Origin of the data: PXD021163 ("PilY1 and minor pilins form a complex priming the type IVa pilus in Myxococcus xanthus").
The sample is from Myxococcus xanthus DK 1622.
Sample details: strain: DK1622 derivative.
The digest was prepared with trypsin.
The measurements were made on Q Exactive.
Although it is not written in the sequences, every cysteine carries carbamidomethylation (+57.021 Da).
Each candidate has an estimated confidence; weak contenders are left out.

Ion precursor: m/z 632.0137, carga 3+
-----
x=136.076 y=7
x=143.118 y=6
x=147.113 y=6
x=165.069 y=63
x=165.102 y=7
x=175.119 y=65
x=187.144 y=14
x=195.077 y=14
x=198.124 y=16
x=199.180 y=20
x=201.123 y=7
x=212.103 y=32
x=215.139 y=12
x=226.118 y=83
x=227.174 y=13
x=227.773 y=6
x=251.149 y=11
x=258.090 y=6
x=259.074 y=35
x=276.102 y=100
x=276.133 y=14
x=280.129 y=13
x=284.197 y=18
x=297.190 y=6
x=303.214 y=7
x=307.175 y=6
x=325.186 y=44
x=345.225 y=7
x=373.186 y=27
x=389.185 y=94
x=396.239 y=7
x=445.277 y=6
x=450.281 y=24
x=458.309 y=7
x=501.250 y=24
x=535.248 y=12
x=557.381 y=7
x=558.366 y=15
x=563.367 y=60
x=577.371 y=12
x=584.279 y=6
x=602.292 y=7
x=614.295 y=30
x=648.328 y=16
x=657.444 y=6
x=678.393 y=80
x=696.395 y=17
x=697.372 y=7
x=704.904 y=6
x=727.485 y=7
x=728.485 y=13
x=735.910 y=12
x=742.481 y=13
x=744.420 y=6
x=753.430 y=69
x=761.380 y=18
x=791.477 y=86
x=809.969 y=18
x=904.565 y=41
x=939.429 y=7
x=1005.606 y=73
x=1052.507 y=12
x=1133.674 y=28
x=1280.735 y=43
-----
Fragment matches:
ion	m/z
y_1+	175.119
y_2+	303.214
y_3+	450.281
y_4+	563.367
y_5+	678.393
y_6+	791.477
y_6++	396.239
y_7+	904.565
y_8+	1005.606
y_9+	1133.674
y_10+	1280.735
y_11++	704.904
y_12++	753.430
y_13++	809.969
b_2+	276.102
b_3+	389.185
b_5+	614.295
y_11-NH3++	696.395
y_12-H2O++	744.420
b_2-CH4SO+	212.103
b_2-H2O+	258.090
b_2-NH3+	259.074
b_3-CH4SO+	325.186
TL-CO internal	187.144
PQ-CO internal	198.124
LI-CO internal	199.180
TL internal	215.139
PQ internal	226.118
LI internal	227.174
QF internal	276.133
PQF internal	373.186
PQFQT internal	602.292
Best hit: M[+15.9949]QLPQFQTLIDIFKR
Assignment confidence: firm, 99%
PTMs: oxidation on M1
Calculated monoisotopic mass: 1893.0182 Da
Mass error: +0.5 ppm
Intensity explained: 76%
Protein match: Long-chain-fatty-acid--CoA ligase (MXAN_2536, Q1D9B8)
Residues: 1-15
Neutral mass: 1893.019 Da
Order not shown by the fragments: M1-Q2
Likely interfering peptide: TALHEEAGELLAVVLAVR (3+, m/z 631.03): y_3+ 345.225, y_4+ 458.309, y_5+ 557.381, y_7+ 727.485